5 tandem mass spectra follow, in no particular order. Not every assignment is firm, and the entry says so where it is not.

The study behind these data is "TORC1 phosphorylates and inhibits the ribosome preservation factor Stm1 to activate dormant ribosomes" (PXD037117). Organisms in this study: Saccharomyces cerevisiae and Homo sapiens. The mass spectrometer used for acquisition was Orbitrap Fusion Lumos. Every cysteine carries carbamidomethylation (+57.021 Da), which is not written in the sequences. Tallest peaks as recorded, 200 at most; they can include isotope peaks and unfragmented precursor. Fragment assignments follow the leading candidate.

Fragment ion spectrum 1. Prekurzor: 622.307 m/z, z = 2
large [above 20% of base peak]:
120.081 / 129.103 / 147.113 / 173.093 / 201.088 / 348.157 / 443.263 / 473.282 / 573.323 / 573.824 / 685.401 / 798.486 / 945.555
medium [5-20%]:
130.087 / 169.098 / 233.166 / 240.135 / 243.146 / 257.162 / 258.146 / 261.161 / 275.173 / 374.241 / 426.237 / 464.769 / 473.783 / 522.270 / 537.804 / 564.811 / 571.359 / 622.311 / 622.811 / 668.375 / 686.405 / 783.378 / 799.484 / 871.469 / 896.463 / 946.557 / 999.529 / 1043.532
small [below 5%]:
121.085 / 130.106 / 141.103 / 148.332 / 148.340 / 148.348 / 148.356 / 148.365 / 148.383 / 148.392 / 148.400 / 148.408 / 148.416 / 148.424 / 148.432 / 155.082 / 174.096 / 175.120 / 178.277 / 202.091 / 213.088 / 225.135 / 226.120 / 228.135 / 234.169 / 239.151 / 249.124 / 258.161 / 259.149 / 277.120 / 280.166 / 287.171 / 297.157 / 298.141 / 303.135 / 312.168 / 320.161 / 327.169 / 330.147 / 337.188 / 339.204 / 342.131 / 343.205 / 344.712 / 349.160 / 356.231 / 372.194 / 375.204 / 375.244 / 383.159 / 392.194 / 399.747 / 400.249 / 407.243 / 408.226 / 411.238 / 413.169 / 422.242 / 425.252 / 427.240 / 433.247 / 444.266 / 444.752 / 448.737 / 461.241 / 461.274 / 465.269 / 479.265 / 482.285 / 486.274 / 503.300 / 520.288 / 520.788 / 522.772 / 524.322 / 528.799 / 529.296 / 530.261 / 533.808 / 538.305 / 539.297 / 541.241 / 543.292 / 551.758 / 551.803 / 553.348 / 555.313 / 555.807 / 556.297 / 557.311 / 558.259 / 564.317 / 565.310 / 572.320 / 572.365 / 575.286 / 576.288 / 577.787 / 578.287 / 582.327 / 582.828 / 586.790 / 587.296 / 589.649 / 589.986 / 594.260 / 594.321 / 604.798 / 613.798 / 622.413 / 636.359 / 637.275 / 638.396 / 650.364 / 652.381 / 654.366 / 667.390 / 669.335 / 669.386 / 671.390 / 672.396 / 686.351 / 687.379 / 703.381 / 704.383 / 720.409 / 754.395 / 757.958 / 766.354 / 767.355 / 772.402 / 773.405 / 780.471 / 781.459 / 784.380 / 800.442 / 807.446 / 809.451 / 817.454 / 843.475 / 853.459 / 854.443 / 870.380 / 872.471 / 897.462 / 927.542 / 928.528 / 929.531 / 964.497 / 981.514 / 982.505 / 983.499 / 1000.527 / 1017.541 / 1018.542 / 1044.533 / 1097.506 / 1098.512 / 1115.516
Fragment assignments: 120.081 [Imm-F], 121.085 [Imm-F iso1], 129.103 [y1-H2O], 130.087 [y1-NH3], 130.106 [y1-H2O iso1], 147.113 [y1], 173.093 [a2], 174.096 [a2 iso1], 201.088 [b2], 202.091 [b2 iso1], 228.135 [internal LN], 233.166 [internal FL-CO], 234.169 [internal FL-CO iso1], 243.146 [internal NK], 249.124 [internal EF-CO], 257.162 [y2-H2O], 258.146 [y2-NH3], 258.161 [y2-H2O iso1], 259.149 [y2-NH3 iso1], 261.161 [internal FL], 275.173 [y2], 277.120 [internal EF], 320.161 [a3], 330.147 [b3-H2O], 343.205 [y6-H3PO4++], 348.157 [b3], 349.160 [b3 iso1], 356.231 [y3-H2O], 374.241 [y3], 375.204 [internal FLN], 375.244 [y3 iso1], 392.194 [y6++], 399.747 [y7-H3PO4++], 400.249 [y7-H3PO4++ iso1], 433.247 [a4], 443.263 [y4-H3PO4], 444.266 [y4-H3PO4 iso1], 448.737 [y7++], 461.241 [b4], 473.282 [y8-H3PO4++], 473.783 [y8-H3PO4++ iso1], 503.300 [internal FLNK], 522.270 [y8++], 522.772 [y8++ iso1], 537.804 [y9-H3PO4++], 538.305 [y9-H3PO4++ iso1], 541.241 [y4], 558.259 [b5-NH3], 571.359 [y5-H3PO4], 572.365 [y5-H3PO4 iso1], 573.323 [p-H3PO4++], 573.824 [p-H3PO4++ iso1], 575.286 [b5], 576.288 [b5 iso1], 577.787 [y9-H2O++], 578.287 [y9-H2O++ iso1], 586.790 [y9++], 587.296 [y9++ iso1], 613.798 [p-NH3++], 622.311 [p++], 622.811 [p++ iso1], 669.335 [y5], 685.401 [y6-H3PO4], 686.351 [b6-NH3], 686.405 [y6-H3PO4 iso1], 703.381 [b6], 704.383 [b6 iso1], 766.354 [y6-NH3], 767.355 [y6-NH3 iso1], 772.402 [b7-H3PO4], 773.405 [b7-H3PO4 iso1], 783.378 [y6], 784.380 [y6 iso1], 798.486 [y7-H3PO4], 799.484 [y7-H3PO4 iso1], 870.380 [b7], 871.469 [b8-H3PO4], 872.471 [b8-H3PO4 iso1], 896.463 [y7], 897.462 [y7 iso1], 945.555 [y8-H3PO4], 946.557 [y8-H3PO4 iso1], 999.529 [b9-H3PO4], 1000.527 [b9-H3PO4 iso1], 1043.532 [y8], 1044.533 [y8 iso1], 1097.506 [b9], 1098.512 [b9 iso1]
Suggested sequence: AEFLNKS[Phospho]VQK (99%)
Residues whose order the peaks leave open: none

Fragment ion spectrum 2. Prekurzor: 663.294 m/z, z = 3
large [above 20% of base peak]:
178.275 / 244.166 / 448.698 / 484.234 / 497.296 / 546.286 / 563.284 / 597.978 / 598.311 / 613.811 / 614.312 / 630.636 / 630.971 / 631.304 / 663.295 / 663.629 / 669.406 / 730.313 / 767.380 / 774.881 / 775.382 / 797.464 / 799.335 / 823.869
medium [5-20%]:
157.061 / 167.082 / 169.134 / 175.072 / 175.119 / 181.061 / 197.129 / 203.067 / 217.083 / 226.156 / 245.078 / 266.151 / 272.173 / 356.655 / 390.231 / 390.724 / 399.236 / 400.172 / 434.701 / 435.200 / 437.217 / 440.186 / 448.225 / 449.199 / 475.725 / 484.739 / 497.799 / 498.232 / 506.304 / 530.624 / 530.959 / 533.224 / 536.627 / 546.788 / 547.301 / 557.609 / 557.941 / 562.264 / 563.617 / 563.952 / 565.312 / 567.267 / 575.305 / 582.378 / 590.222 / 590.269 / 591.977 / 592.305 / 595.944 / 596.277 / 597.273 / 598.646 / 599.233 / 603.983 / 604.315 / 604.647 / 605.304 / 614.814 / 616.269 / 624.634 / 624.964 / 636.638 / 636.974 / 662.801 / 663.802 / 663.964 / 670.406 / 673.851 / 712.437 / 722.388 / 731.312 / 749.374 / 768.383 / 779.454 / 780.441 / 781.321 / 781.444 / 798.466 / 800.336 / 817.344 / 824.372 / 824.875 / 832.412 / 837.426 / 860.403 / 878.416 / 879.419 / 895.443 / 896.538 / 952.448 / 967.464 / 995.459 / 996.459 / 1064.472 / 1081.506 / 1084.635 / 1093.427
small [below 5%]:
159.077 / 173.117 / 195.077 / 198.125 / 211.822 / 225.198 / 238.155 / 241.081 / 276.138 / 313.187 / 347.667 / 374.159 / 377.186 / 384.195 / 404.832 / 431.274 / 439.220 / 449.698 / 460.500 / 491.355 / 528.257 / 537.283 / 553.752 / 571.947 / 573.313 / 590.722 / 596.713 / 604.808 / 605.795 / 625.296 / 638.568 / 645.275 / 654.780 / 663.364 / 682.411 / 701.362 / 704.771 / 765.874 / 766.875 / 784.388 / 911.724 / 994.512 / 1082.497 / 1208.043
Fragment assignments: 169.134 [internal PV-CO], 175.072 [a2], 197.129 [internal PV], 203.067 [b2], 226.156 [y2-H2O], 244.166 [y2], 313.187 [y3-H3PO4], 356.655 [b6-H2O++], 384.195 [y6++], 399.236 [y7-H3PO4++], 400.172 [b7-H3PO4++], 439.220 [y7-H2O++], 448.225 [y7++], 448.698 [b8-H3PO4++], 449.199 [b8-H3PO4++ iso1], 449.698 [b8-H3PO4++ iso2], 497.296 [y9-H3PO4++], 497.799 [y9-H3PO4++ iso1], 498.232 [b9-H3PO4++], 528.257 [internal QREN], 537.283 [y9-H2O++], 546.286 [y9++], 546.788 [y9++ iso1], 562.264 [b10-H3PO4++], 567.267 [y4], 582.378 [y5-H3PO4], 595.944 [y14+++], 596.277 [y14+++ iso1], 616.269 [b5], 630.636 [p-H3PO4+++], 630.971 [p-H3PO4+++ iso1], 631.304 [p-H3PO4+++ iso2], 663.295 [p+++], 663.629 [p+++ iso1], 663.964 [p+++ iso2], 669.406 [y6-H3PO4], 670.406 [y6-H3PO4 iso1], 730.313 [b6], 731.312 [b6 iso1], 749.374 [y6-H2O], 767.380 [y6], 768.383 [y6 iso1], 797.464 [y7-H3PO4], 798.466 [y7-H3PO4 iso1], 799.335 [b7-H3PO4], 800.336 [b7-H3PO4 iso1], 823.869 [b14-H3PO4++], 824.372 [b14-H3PO4++ iso1], 824.875 [b14-H3PO4++ iso2], 878.416 [y7-NH3], 879.419 [y7-NH3 iso1], 895.443 [y7], 896.538 [y8-H3PO4], 994.512 [y8], 995.459 [b9-H3PO4], 996.459 [b9-H3PO4 iso1], 1093.427 [b9]
Suggested sequence: SDQRENS[Phospho]PVQSIRS[Phospho]PK (98%)
Residues whose order the peaks leave open: S1-D2, Q3-E5, S11-I12, R13-S14, P15-K16

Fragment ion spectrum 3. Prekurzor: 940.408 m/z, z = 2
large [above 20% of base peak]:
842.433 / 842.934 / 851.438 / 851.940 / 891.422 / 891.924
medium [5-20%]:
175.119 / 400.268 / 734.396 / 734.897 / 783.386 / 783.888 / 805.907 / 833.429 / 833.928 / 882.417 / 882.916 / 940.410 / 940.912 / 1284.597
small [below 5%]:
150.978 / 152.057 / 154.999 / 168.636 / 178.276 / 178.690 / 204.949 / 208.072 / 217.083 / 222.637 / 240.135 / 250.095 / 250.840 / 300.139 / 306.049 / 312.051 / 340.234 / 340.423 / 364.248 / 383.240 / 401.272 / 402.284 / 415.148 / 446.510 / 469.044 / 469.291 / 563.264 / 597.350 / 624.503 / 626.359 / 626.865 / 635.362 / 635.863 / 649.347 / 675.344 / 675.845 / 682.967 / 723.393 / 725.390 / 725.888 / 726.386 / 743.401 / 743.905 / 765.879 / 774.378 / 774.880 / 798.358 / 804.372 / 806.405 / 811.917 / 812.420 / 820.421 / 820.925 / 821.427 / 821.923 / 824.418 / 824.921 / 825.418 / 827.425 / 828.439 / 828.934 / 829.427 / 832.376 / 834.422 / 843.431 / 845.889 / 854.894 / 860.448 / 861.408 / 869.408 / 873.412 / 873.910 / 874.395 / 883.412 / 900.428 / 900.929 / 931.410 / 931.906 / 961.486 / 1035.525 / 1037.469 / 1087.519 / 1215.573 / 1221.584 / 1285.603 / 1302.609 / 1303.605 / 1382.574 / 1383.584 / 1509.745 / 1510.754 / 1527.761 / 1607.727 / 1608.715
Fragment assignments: 175.119 [y1], 217.083 [b2], 383.240 [y3-NH3], 400.268 [y3], 401.272 [y3 iso1], 415.148 [b4-H2O], 469.291 [y4-H3PO4], 597.350 [y5-H3PO4], 675.344 [y11-H3PO4++], 675.845 [y11-H3PO4++ iso1], 783.386 [y13-H3PO4++], 783.888 [y13-H3PO4++ iso1], 804.372 [b14-H3PO4++], 832.376 [y13++], 891.422 [p-H3PO4++], 891.924 [p-H3PO4++ iso1], 931.410 [p-H2O++], 931.906 [p-H2O++ iso1], 940.410 [p++], 940.912 [p++ iso1], 961.486 [b8], 1087.519 [b10-H3PO4], 1215.573 [b11-H3PO4], 1221.584 [y10-H3PO4], 1382.574 [b12-H3PO4], 1383.584 [b12-H3PO4 iso1], 1607.727 [b14-H3PO4], 1608.715 [b14-H3PO4 iso1]
Suggested sequence: TDSEKPFRGS[Phospho]QS[Phospho]PKR (45%); else TDS[Phospho]EKPFRGSQS[Phospho]PKR (40%); else T[Phospho]DSEKPFRGSQS[Phospho]PKR (10%)

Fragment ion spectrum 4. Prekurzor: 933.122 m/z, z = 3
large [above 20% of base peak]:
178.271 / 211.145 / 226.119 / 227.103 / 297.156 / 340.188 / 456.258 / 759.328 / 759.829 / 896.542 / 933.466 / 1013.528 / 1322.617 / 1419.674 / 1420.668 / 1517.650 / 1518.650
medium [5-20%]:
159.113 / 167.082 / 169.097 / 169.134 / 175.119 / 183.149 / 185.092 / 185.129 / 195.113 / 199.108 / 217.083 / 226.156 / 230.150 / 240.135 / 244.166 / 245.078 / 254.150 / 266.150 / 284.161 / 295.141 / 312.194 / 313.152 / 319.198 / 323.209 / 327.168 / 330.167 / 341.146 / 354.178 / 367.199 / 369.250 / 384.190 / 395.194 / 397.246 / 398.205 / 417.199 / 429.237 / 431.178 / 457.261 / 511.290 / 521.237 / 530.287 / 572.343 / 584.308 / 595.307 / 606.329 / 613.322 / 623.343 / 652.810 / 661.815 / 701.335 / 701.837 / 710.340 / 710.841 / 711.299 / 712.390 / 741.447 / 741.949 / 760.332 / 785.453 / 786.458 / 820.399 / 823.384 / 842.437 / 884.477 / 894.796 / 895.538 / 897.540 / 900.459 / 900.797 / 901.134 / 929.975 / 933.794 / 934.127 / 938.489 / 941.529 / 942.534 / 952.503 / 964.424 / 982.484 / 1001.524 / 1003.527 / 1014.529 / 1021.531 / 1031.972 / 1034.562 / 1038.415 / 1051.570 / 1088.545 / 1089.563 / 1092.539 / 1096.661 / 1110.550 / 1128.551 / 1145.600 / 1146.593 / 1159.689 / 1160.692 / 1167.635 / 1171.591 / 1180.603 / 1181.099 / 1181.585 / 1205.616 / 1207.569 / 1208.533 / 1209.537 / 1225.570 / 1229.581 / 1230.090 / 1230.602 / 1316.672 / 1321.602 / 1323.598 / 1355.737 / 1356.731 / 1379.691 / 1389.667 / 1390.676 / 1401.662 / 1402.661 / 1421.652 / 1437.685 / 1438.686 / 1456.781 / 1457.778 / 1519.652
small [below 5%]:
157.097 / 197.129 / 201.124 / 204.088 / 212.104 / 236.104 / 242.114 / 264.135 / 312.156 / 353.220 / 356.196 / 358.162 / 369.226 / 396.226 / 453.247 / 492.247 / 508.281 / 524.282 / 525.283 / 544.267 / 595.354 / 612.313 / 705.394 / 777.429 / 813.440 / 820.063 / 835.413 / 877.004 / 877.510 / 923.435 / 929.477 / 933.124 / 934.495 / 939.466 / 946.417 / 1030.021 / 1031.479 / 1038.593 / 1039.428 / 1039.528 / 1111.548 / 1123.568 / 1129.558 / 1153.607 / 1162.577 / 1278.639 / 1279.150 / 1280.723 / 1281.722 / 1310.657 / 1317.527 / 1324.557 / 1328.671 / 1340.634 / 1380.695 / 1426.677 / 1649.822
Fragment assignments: 175.119 [y1], 183.149 [a2], 211.145 [b2], 266.150 [internal PSV-H2O], 284.161 [internal PSV], 312.156 [internal LSE-H2O], 312.194 [a3], 323.209 [internal KPP], 330.167 [internal LSE], 340.188 [b3], 397.246 [internal PSVL], 417.199 [internal SEVT], 429.237 [internal VLSE], 456.258 [y4], 457.261 [y4 iso1], 595.354 [a6], 612.313 [y6-H3PO4], 613.322 [internal PSVLSE], 623.343 [b6], 661.815 [y12-H3PO4++], 710.340 [y13-H3PO4++], 710.841 [y13-H3PO4++ iso1], 759.328 [y13++], 759.829 [y13++ iso1], 760.332 [y13++ iso2], 777.429 [b15-H2O++], 820.063 [y22+++], 820.399 [y22+++ iso1], 823.384 [y14++], 900.459 [p-H3PO4+++], 900.797 [p-H3PO4+++ iso1], 901.134 [p-H3PO4+++ iso2], 923.435 [y16++], 933.124 [p+++], 952.503 [b9], 982.484 [y18-H3PO4++], 1031.479 [y18++], 1031.972 [y18++ iso1], 1051.570 [b10], 1180.603 [y22-H3PO4++], 1181.099 [y22-H3PO4++ iso1], 1181.585 [y22-H3PO4++ iso2], 1225.570 [y11-H3PO4], 1229.581 [y22++], 1230.090 [y22++ iso1], 1230.602 [y22++ iso2], 1280.723 [b12], 1281.722 [b12 iso1], 1322.617 [y12-H3PO4], 1419.674 [y13-H3PO4], 1420.668 [y13-H3PO4 iso1], 1421.652 [y13-H3PO4 iso2], 1517.650 [y13], 1518.650 [y13 iso1], 1519.652 [y13 iso2]
Suggested sequence: LPEPSVLSEVTKPPPCLENSS[Phospho]PPSR (70%); else LPEPSVLSEVTKPPPCLENS[Phospho]SPPSR (30%)

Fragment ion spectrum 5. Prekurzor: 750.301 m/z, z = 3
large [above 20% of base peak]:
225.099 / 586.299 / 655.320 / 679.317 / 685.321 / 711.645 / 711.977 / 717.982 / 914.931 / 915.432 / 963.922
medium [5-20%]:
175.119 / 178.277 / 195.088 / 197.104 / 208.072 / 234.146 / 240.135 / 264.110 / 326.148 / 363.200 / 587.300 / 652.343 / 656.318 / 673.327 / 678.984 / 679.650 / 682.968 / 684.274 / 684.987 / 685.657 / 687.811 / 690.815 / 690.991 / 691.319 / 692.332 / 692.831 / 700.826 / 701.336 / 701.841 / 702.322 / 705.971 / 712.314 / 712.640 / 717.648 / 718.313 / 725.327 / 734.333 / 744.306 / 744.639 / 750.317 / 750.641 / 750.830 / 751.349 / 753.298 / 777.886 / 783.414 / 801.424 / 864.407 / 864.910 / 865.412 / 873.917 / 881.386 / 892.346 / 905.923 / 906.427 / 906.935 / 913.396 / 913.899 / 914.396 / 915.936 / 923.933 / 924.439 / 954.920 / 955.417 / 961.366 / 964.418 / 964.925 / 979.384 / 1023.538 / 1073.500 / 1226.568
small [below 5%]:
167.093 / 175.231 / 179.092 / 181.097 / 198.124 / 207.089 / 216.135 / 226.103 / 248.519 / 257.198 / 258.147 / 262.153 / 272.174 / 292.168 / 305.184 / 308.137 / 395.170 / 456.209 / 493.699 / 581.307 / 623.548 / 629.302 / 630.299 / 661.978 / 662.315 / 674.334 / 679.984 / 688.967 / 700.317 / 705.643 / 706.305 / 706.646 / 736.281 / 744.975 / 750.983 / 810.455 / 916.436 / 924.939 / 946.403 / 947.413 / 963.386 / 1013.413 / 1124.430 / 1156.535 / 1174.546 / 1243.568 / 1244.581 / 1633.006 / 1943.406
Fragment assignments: 175.119 [y1], 197.104 [a2], 198.124 [internal KS-H2O], 216.135 [internal KS], 225.099 [b2], 226.103 [b2 iso1], 257.198 [internal KK], 262.153 [y2], 292.168 [internal YK], 308.137 [b3-H2O], 326.148 [b3], 363.200 [y3], 395.170 [b4-H2O], 586.299 [y6-H3PO4], 587.300 [y6-H3PO4 iso1], 630.299 [y11-H3PO4++], 673.327 [y7-H3PO4], 674.334 [y7-H3PO4 iso1], 684.274 [y6], 687.811 [y12-H3PO4++], 690.815 [b12-H3PO4++], 691.319 [b12-H3PO4++ iso1], 717.648 [p-H3PO4+++], 717.982 [p-H3PO4+++ iso1], 718.313 [p-H3PO4+++ iso2], 734.333 [b13-H3PO4++], 744.306 [p-H2O+++], 744.639 [p-H2O+++ iso1], 744.975 [p-H2O+++ iso2], 753.298 [y7-H2O], 801.424 [y8-H3PO4], 881.386 [y8-H2O], 892.346 [b8], 913.396 [y16-H3PO4++], 913.899 [y16-H3PO4++ iso1], 914.396 [y16-H3PO4++ iso2], 961.366 [b9-H3PO4], 963.922 [y17-H3PO4++], 964.418 [y17-H3PO4++ iso1], 964.925 [y17-H3PO4++ iso2], 1124.430 [b10-H3PO4]
Suggested sequence: SHTSSNYDS[Phospho]YKKSPGS[Phospho]TSR (85%); else SHTSSNYDSYKKS[Phospho]PGS[Phospho]TSR (5%)
Residues whose order the peaks leave open: S1-H2, S4-D8, S9-S13, P14-S16